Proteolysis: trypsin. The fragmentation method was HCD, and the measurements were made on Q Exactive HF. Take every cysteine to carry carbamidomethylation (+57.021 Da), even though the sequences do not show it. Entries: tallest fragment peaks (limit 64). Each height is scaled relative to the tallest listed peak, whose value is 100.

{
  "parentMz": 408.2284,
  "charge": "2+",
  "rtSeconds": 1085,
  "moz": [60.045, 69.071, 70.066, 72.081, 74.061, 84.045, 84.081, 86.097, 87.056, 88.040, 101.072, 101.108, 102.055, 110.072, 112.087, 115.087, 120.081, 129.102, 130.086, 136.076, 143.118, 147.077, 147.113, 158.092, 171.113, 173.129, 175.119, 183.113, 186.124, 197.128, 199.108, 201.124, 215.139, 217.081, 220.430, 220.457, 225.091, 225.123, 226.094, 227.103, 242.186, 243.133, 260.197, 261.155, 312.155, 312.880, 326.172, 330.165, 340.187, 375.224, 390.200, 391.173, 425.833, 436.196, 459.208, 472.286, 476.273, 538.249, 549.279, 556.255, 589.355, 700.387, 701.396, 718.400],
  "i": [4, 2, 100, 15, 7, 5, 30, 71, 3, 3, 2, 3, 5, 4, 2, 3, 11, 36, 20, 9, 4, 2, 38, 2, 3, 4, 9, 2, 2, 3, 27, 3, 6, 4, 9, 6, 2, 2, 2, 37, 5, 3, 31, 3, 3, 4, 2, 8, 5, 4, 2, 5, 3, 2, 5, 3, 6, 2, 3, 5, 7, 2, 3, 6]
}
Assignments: y1 +K = 147.113, y2 +L = 260.197, y3 +D = 375.224, y4 +T = 476.273, y5 +I = 589.355, y6 +E = 718.400, b2 +PE = 227.103, b3 +I = 340.187, y1-H2O = 129.102, y1-NH3 = 130.086, y2-H2O = 242.186, y6-H2O = 700.387, b5-H2O = 538.249, a2 = 199.108, internal IT-H2O = 197.128, internal IT = 215.139, internal TD = 217.081, internal EI-H2O = 225.123, internal EI = 243.133, internal ITD-H2O = 312.155, internal ITD = 330.165, internal EITD = 459.208, immonium P = 70.066, immonium T = 74.061, immonium E-H2O = 84.045, immonium K-NH3 = 84.081, immonium L/I = 86.097, immonium D = 88.040, immonium K = 101.108, immonium E = 102.055
Interpretation: PEITDLK (confidence 0.99)
Mods: none
Elemental formula: C36H62N8O13
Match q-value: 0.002
Termini: one end was not made by the enzyme